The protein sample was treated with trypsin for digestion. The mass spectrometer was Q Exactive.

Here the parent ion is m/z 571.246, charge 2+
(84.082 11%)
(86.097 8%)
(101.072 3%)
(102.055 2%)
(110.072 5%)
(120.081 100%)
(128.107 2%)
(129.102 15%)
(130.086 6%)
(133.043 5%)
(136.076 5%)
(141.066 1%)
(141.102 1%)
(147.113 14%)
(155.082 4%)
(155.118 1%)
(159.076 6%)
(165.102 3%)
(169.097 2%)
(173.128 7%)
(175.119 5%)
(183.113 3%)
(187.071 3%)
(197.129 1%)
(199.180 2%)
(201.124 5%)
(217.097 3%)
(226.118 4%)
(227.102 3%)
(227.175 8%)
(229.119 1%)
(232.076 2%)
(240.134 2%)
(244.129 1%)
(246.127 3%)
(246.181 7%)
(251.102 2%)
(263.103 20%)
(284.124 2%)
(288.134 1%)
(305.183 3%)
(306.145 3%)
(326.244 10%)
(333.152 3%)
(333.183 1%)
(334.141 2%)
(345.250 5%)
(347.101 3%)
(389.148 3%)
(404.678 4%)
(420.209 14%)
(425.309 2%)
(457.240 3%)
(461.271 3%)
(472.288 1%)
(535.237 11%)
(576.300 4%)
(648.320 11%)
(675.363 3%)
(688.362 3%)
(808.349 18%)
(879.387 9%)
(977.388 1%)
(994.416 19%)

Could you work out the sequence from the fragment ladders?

The precursor has m/z 571.246 and charge 2+, which gives a neutral mass of 1140.477 Da.

y ladder (C-terminus first), start = water + proton (19.018):
y1 147.113: +128.095 = K
y ion 420.209: +273.096 = a mass that would fit C(+57.02) + L/I, or S + W
y ion 535.237: +115.028 = D
y ion 648.320: +113.083 = L/I
y ion 808.349: +160.029 = C(+57.02)
y ion 879.387: +71.038 = A
y ion 994.416: +115.029 = a gap consistent with D
Step from the final y ion to the whole peptide (MH+): 147.07 = F

b series, reading in from the N-terminus, initial value a proton (1.007):
b2 263.103: +262.096 = a mass that would fit D + F, or M + M
b3 334.141: +71.038 = A

Result: F[gap 115.029]AC[Carbamidomethyl]LD[gap 273.096]K, incomplete where a mass is shown. L stands for leucine or isoleucine, which have the same mass.

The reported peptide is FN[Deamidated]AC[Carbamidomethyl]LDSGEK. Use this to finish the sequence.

115.029: N[Deamidated], 115.027 by calculation
273.096: SGE, 273.096 by calculation
Whole peptide: calculated 1140.476 Da, measured 1140.477.

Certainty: very strong, 99%
Ion assignments: imm(K-NH3) (84.082); imm(L/I) (86.097); imm(E) (102.055); imm(F) (120.081); y1-H2O (129.102); y1-NH3 (130.086); imm(C(cam)) (133.043); y1 (147.113); N[Deamidated]A-CO internal (159.076); N[Deamidated]A internal (187.071); LD-CO internal (201.124); LD internal (229.119); AC[Carbamidomethyl] internal (232.076); b2 (263.103); a3 (306.145); b3 (334.141); N[Deamidated]AC[Carbamidomethyl] internal (347.101); C[Carbamidomethyl]LD internal (389.148); y7²⁺ (404.678); y4 (420.209); y5 (535.237); y6 (648.320); y7 (808.349); y8 (879.387); y9-NH3 (977.388); y9 (994.416)